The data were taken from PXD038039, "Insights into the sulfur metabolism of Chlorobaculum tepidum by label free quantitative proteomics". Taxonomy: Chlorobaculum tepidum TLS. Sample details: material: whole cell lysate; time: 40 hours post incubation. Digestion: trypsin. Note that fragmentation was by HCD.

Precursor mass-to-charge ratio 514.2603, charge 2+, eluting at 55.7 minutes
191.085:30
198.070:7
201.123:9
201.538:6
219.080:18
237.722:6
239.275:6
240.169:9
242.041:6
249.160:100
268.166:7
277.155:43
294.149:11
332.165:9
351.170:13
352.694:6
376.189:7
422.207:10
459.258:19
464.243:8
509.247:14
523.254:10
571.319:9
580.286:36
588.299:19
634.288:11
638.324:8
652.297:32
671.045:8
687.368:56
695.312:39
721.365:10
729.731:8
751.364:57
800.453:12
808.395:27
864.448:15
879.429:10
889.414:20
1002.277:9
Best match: YLVETAGM(+15.99)K (near certain, 99%)
Precursor error: +0.5 ppm | Intensity explained: 56% | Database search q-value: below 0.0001 | Taxon: Chlorobaculum tepidum | Precursor neutral mass: 1026.506 Da | Stretches of unproven order: M8-K9
Ion assignments:
191.085:30 ?
198.070:7 ?
201.123:9 ?
201.538:6 ?
219.080:18 ?
237.722:6 ?
239.275:6 ?
240.169:9 ?
242.041:6 ?
249.160:100 a2
268.166:7 ?
277.155:43 b2
294.149:11 y2
332.165:9 ?
351.170:13 y3
352.694:6 ?
376.189:7 y7++
422.207:10 y4
459.258:19 y5-CH4SO
464.243:8 ?
509.247:14 ?
523.254:10 y5
571.319:9 ?
580.286:36 ?
588.299:19 b5-H2O
634.288:11 y6-H2O
638.324:8 ?
652.297:32 y6
671.045:8 ?
687.368:56 y7-CH4SO
695.312:39 ?
721.365:10 ?
729.731:8 ?
751.364:57 y7
800.453:12 y8-CH4SO
808.395:27 ?
864.448:15 y8
879.429:10 ?
889.414:20 ?
1002.277:9 ?